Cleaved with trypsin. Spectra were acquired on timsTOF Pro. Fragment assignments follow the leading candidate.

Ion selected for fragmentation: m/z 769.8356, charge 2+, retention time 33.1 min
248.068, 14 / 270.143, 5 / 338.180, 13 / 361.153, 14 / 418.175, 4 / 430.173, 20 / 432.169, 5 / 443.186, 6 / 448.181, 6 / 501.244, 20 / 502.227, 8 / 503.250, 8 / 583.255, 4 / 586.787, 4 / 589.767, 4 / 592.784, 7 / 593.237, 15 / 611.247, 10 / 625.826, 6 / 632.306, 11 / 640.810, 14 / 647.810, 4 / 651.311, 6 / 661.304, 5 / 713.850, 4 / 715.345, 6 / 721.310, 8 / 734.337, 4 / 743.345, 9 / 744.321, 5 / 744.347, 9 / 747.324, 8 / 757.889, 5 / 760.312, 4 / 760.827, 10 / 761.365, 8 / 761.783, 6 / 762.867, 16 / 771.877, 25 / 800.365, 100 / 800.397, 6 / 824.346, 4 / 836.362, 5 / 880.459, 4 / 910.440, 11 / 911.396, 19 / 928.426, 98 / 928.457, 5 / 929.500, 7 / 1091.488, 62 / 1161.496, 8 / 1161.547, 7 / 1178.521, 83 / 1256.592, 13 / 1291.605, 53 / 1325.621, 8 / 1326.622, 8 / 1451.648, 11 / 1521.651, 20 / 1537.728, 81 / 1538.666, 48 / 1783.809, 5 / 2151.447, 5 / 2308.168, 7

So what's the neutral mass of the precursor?
1537.657 Da. Working: subtract the proton mass 1.00728 from the m/z, then multiply by 2.

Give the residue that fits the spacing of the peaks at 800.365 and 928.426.
The separation is 128.061, consistent with glutamine (Q) at residue mass 128.059.

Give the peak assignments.
338.180 is y2 | 501.244 is y3 | 743.345 is y5 | 800.365 is y6 | 928.426 is y7 | 1091.488 is y8 | 1178.521 is y9 | 589.767 is y9^2 | 1291.605 is y10 | 1451.648 is y11 | 248.068 is b2 | 361.153 is b3 | 448.181 is b4 | 611.247 is b5 | 911.396 is y7-NH3 | 1161.496 is y9-NH3 | 430.173 is b4-H2O | 593.237 is b5-H2O | 583.255 is a5 | 760.827 is precursor-H2O^2 | 1538.666 is precursor

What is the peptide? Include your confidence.
SC(+57.02)LSYQGNQYYR
Estimated confidence: confident

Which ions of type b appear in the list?
b2, b3, b4 and b5.

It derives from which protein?
NTR domain-containing protein (A0A8K9XWR7, Oncorhynchus mykiss), residues 952 to 963; the same sequence is also encoded elsewhere (other genes: 19).